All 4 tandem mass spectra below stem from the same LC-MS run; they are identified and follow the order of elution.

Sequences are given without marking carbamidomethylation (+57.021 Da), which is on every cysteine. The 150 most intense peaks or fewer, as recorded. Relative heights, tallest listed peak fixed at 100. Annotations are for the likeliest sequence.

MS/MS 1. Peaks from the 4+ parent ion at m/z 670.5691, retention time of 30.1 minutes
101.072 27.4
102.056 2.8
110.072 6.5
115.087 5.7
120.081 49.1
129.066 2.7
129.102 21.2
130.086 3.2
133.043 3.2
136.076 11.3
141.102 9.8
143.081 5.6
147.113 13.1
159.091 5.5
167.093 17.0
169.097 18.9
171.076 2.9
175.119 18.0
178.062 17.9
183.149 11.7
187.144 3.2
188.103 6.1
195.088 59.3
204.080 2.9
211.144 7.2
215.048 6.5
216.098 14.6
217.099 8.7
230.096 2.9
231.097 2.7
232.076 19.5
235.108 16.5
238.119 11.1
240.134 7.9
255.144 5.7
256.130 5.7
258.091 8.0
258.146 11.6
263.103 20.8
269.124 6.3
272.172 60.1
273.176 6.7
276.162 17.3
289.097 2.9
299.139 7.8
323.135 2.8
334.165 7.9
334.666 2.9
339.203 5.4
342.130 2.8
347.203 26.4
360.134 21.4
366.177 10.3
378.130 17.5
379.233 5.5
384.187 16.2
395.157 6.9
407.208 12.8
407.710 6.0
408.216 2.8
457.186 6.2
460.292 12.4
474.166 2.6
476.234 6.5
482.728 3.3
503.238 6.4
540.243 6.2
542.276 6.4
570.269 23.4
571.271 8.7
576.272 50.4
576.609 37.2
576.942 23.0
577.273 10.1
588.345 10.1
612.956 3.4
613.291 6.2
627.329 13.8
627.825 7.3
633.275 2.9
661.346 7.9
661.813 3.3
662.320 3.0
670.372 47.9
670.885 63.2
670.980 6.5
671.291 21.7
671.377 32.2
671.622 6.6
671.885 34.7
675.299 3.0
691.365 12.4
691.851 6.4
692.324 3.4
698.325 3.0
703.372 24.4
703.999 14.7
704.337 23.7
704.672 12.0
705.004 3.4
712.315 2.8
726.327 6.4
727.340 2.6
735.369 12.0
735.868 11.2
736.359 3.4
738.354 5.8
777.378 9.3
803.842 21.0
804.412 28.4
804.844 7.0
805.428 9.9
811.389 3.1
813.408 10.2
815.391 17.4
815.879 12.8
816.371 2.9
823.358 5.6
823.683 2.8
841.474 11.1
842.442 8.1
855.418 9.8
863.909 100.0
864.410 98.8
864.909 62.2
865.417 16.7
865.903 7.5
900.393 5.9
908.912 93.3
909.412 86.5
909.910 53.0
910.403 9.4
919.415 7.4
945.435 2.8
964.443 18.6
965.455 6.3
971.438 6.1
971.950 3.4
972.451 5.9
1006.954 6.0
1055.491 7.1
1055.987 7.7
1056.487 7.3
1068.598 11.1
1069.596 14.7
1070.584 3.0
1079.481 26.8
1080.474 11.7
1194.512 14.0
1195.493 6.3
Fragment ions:
147.11	y1
476.23	y4
627.33	y11++
691.85	y12++
735.37	y13++
815.39	y14++
863.91	y15++
576.27	y15+++
971.44	y17++
1006.95	y18++
1055.49	y19++
704.00	y19+++
232.08	b2
360.13	b3
457.19	b4
570.27	b5
738.35	b7
129.10	y1-H2O
130.09	y1-NH3
258.15	y2-H2O
919.42	y16-NH3++
204.08	a2
542.28	a5
238.12	internal-PAS-H2O
256.13	internal-PAS
339.20	internal-QPL
379.23	internal-PLPA
384.19	internal-PASQ
474.17	internal-PCSE
101.07	imm Q
102.06	imm E
133.04	imm C(cam)
571.27	b5 iso1
576.61	y15+++ iso1
576.94	y15+++ iso2
577.27	y15+++ iso3
627.83	y11++ iso1
704.34	y19+++ iso1
704.67	y19+++ iso2
705.00	y19+++ iso3
735.87	y13++ iso1
864.41	y15++ iso1
864.91	y15++ iso2
865.42	y15++ iso3
1055.99	y19++ iso1
1056.49	y19++ iso2
Peptide call: ACQPLPASQPCSEPVRPAQEAEEK
P(correct): 99%
Precursor mass error: +1.7 ppm
Cleavages seen: 13 of 23
Taxon: Homo sapiens
Observed mass: 2678.247 Da

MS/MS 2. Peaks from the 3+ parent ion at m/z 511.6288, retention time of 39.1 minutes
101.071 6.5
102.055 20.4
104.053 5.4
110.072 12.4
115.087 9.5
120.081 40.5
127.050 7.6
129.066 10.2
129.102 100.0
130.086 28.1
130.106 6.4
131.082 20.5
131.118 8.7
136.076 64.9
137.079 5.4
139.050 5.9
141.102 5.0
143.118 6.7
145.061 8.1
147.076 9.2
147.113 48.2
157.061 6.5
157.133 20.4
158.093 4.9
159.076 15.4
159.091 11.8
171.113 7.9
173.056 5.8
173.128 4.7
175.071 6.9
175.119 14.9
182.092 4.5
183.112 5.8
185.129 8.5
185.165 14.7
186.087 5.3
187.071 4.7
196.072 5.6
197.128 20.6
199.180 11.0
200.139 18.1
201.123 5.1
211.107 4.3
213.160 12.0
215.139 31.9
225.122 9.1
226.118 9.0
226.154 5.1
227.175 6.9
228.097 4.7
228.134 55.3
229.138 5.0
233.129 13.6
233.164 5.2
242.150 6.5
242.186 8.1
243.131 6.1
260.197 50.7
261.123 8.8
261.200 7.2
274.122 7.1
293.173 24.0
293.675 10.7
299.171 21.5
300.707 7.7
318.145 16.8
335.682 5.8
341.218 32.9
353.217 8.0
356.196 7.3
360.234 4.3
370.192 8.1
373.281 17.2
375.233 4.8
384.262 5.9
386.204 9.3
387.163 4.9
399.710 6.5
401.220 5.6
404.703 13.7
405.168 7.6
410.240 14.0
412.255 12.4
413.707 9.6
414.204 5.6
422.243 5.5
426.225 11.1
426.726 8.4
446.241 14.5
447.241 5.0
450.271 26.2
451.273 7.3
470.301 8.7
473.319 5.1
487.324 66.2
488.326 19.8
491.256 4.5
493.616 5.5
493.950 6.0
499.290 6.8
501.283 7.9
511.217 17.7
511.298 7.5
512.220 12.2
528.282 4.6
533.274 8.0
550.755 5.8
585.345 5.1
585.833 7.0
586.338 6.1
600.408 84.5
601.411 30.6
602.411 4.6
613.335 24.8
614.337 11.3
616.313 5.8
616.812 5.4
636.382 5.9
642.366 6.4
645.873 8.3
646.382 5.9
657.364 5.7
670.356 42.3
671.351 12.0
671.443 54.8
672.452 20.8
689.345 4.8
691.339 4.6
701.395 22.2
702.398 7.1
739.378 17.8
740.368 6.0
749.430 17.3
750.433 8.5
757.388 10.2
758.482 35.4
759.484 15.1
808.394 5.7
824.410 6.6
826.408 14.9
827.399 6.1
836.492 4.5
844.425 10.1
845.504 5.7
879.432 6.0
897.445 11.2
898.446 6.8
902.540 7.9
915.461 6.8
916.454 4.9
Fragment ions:
147.11	y1
260.20	y2
373.28	y3
487.32	y4
600.41	y5
300.71	y5++
671.44	y6
758.48	y7
845.50	y8
645.87	y12++
243.13	b2
129.10	y1-H2O
130.09	y1-NH3
242.19	y2-H2O
470.30	y4-NH3
225.12	b2-H2O
353.22	b3-H2O
450.27	b4-H2O
613.34	b5-H2O
670.36	b6-H2O
335.68	b6-H2O++
757.39	b7-H2O
844.43	b8-H2O
915.46	b9-H2O
102.06	a1
215.14	a2
127.05	internal-GS-H2O
131.08	internal-SA-CO
145.06	internal-GS
147.08	internal-SS-CO
157.06	internal-SS-H2O
157.13	internal-AI-CO
159.08	internal-SA
175.07	internal-SS
185.13	internal-AI
199.18	internal-IL-CO
200.14	internal-IN-CO
226.15	internal-KP
227.18	internal-IL
228.13	internal-IN
233.13	internal-PY-CO
261.12	internal-PY
299.17	internal-AIN
318.15	internal-PYG
341.22	internal-INI
386.20	internal-SAIN
412.26	internal-AINI
446.24	internal-KPYG
136.08	imm Y
130.11	y1-H2O iso1
137.08	imm Y iso1
229.14	internal-IN iso1
261.20	y2 iso1
447.24	internal-KPYG iso1
451.27	b4-H2O iso1
488.33	y4 iso1
601.41	y5 iso1
602.41	y5 iso2
614.34	b5-H2O iso1
672.45	y6 iso1
759.48	y7 iso1
Peptide call: ELKPYGSSAINILK
P(correct): 99%
Precursor mass error: +2.3 ppm
Cleavages seen: 9 of 13
Taxon: Homo sapiens
Observed mass: 1531.865 Da

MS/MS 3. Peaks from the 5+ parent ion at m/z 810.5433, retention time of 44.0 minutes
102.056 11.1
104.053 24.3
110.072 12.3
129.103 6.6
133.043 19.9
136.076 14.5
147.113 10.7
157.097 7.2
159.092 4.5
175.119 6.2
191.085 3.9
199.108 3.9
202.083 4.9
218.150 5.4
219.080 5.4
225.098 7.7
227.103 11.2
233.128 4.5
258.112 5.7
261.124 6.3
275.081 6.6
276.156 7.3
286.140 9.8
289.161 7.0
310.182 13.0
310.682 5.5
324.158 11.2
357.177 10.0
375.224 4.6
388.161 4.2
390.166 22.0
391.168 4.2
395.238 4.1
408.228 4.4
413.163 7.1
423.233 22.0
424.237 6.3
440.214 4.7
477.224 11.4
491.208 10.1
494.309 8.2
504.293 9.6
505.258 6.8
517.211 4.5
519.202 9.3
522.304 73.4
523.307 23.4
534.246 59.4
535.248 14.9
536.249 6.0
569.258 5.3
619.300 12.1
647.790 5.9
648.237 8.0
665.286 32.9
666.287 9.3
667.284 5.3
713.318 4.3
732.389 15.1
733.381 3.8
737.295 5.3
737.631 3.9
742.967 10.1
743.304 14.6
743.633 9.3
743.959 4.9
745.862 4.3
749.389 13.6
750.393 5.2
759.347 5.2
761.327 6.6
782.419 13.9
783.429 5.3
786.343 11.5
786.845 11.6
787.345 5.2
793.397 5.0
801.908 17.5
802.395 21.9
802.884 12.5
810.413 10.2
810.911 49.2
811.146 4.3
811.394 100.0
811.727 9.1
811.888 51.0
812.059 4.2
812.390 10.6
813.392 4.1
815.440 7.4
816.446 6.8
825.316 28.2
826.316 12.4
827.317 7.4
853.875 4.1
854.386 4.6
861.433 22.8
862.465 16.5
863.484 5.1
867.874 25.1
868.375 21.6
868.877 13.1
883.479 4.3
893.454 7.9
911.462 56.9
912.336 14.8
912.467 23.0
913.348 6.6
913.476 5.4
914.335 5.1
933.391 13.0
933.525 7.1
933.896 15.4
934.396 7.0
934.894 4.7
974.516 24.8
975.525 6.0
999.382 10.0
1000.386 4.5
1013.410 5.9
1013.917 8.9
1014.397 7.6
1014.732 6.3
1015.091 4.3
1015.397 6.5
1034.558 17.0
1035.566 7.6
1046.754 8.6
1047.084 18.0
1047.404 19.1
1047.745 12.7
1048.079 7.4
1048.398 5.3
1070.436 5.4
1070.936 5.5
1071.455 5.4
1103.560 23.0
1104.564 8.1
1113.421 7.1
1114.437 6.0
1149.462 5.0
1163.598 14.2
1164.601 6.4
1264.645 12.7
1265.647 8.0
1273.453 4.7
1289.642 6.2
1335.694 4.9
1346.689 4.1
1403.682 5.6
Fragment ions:
175.12	y1
289.16	y2
477.22	y4
534.25	y5
665.29	y6
825.32	y7
413.16	y7++
999.38	y9
1113.42	y10
1273.45	y11
1014.40	y26+++
1046.75	y27+++
225.10	b2
423.23	b4
522.30	b5
310.18	b6++
782.42	b7
911.46	b8
504.29	b5-H2O
893.45	b8-H2O
395.24	a4
494.31	a5
199.11	internal-EP-CO
202.08	internal-NS
227.10	internal-EP
233.13	internal-PY-CO
261.12	internal-PY
275.08	internal-CN
324.16	internal-EPP
390.17	internal-PYE
713.32	internal-PYEPPE
102.06	imm E
104.05	imm M
110.07	imm H
133.04	imm C(cam)
136.08	imm Y
310.68	b6++ iso1
391.17	internal-PYE iso1
424.24	b4 iso1
523.31	b5 iso1
535.25	y5 iso1
536.25	y5 iso2
666.29	y6 iso1
667.28	y6 iso2
783.43	b7 iso1
826.32	y7 iso1
827.32	y7 iso2
912.47	b8 iso1
913.48	b8 iso2
1000.39	y9 iso1
1014.73	y26+++ iso1
1047.08	y27+++ iso1
Peptide call: HSVVVPYEPPEVGSDCTTIHYNYMCNSSCMGGMNR
P(correct): 99%
Precursor mass error: +0.6 ppm
Cleavages seen: 16 of 34
Taxon: Homo sapiens
Observed mass: 4047.680 Da
Another precursor seems to contribute: VGEATETALTCLVEK (2+), giving y1 147.11, b2 157.10, y2 276.16, b3 286.14, b4 357.18, y3 375.22, y6 749.39, b8 759.35, y7 862.47, y9 1034.56, y10 1163.60, y11 1264.65

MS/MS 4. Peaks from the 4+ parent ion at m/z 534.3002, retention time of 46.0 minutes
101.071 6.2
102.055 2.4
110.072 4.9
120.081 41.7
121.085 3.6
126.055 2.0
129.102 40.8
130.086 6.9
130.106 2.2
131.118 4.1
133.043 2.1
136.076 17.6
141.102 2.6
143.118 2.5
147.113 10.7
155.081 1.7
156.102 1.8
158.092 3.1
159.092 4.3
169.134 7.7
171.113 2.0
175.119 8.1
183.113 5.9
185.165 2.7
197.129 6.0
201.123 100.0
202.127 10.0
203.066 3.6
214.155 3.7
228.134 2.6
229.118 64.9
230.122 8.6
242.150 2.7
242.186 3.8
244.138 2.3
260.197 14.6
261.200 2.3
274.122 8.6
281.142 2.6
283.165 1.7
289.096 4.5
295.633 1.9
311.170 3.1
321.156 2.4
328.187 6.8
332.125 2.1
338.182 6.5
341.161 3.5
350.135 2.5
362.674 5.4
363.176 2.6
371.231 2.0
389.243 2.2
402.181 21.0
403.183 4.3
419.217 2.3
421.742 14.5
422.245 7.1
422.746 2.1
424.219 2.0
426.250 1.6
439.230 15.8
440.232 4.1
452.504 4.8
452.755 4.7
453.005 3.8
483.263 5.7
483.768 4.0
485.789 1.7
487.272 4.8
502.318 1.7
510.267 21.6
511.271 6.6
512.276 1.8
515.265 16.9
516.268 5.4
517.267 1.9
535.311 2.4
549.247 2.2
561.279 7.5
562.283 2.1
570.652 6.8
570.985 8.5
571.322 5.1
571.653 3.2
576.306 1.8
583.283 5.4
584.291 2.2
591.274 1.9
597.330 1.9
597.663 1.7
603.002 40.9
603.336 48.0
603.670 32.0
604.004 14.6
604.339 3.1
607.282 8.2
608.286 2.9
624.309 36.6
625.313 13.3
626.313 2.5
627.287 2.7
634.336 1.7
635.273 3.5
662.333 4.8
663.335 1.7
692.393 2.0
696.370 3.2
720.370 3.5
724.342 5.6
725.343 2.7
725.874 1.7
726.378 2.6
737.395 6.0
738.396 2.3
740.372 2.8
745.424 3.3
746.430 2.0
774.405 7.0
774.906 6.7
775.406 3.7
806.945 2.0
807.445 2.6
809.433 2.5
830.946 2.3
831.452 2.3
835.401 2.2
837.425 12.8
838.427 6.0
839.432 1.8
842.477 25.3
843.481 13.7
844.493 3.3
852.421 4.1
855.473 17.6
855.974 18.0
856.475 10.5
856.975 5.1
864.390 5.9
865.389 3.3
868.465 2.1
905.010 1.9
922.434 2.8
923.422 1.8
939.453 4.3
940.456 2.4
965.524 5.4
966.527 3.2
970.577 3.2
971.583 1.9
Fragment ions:
147.11	y1
260.20	y2
389.24	y3
502.32	y4
745.42	y6
842.48	y7
421.74	y7++
970.58	y8
485.79	y8++
692.39	y11++
806.95	y13++
855.47	y14++
570.65	y14+++
603.00	y15+++
452.50	y15++++
229.12	b2
328.19	b3
129.10	y1-H2O
130.09	y1-NH3
242.19	y2-H2O
371.23	y3-H2O
201.12	a2
155.08	internal-PG
169.13	internal-VP-CO
197.13	internal-VP
341.16	internal-PGW
424.22	internal-PPTQ
561.28	internal-PPTQH
627.29	internal-PTQHY
696.37	internal-PGWIEL
724.34	internal-PPTQHY
740.37	internal-PTQHYL
101.07	imm Q
102.06	imm E
110.07	imm H
136.08	imm Y
159.09	imm W
130.11	y1-H2O iso1
202.13	a2 iso1
230.12	b2 iso1
261.20	y2 iso1
422.25	y7++ iso1
422.75	y7++ iso2
452.76	y15++++ iso1
453.01	y15++++ iso2
562.28	internal-PPTQH iso1
570.99	y14+++ iso1
571.32	y14+++ iso2
571.65	y14+++ iso3
603.34	y15+++ iso1
603.67	y15+++ iso2
604.00	y15+++ iso3
725.34	internal-PPTQHY iso1
746.43	y6 iso1
807.45	y13++ iso1
843.48	y7 iso1
855.97	y14++ iso1
856.48	y14++ iso2
856.98	y14++ iso3
971.58	y8 iso1
Peptide call: DLVPPTQHYLKPGWIELK
P(correct): 99%
Precursor mass error: +4.4 ppm
Cleavages seen: 12 of 17
Taxon: Homo sapiens
Observed mass: 2133.172 Da

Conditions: The origin of the sample is Homo sapiens. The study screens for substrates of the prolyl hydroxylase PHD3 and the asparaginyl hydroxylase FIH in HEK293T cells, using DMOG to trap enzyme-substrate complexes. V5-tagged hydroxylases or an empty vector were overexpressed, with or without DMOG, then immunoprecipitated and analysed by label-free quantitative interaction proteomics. Peptides were produced with trypsin as the protease. Tandem mass spectra were obtained by HCD.